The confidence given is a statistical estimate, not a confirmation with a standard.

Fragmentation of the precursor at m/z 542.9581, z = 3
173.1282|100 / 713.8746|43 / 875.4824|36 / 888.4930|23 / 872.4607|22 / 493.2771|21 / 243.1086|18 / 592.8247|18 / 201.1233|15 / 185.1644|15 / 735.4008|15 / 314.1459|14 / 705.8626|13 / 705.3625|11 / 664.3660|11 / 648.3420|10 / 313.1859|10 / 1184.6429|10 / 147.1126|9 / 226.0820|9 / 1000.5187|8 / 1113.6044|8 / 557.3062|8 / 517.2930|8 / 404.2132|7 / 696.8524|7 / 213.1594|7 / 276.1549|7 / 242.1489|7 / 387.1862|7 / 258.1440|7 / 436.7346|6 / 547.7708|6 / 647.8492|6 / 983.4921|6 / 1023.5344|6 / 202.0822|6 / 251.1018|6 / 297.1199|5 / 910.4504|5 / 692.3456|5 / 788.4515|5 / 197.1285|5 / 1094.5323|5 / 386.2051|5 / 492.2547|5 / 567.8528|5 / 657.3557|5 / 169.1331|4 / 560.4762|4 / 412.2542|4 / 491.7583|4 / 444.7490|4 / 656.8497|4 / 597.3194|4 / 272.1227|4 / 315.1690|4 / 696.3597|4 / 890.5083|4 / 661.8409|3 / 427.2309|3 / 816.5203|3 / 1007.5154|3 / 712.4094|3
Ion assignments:
ion	m/z
y1 +K	147.1126
y2 +E	276.1549
y3 +Q	404.2132
y4 +I	517.2930
y5 +F	664.3660
y6 +A	735.4008
y7 +H	872.4607
y7++	436.7346
y8 +Q	1000.5187
y9 +L	1113.6044
y9++	557.3062
y10 +A	1184.6429
y10++	592.8247
y11++ +Q	656.8497
y12++ +N	713.8746
b2 +SI	201.1233
b3 +N	315.1690
y2-H2O	258.1440
y3-H2O	386.2051
y3-NH3	387.1862
y8-NH3	983.4921
y8-H2O++	491.7583
y8-NH3++	492.2547
y11-H2O++	647.8492
y11-NH3++	648.3420
y12-NH3++	705.3625
a2	173.1282
internal-LQ	242.1489
internal-NQ	243.1086
internal-QAL	313.1859
internal-NQA	314.1459
internal-INQA	427.2309
y11++ isotope	657.3557
y12-NH3++ isotope	705.8626
Ranked matches: {"SINQALQHAFIQEK": "99%"}
Modified residues: none | Elemental formula: C72H115N21O22 | Share of listed intensity explained: 66% | Bond coverage: 12 of 13 | Source protein: Serine/threonine-protein kinase PRP4 homolog (PRP4K, Q13523) | Measured neutral mass: 1625.852 Da | Stretches of unproven order: S1-I2

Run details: Taxonomy: Homo sapiens. The sample: strain: NB4; material: cells; medium: RPMI-1640; method: label-free nanoLC-MS/MS, Q Exactive, Top10 HCD. Which fragmentation method? HCD.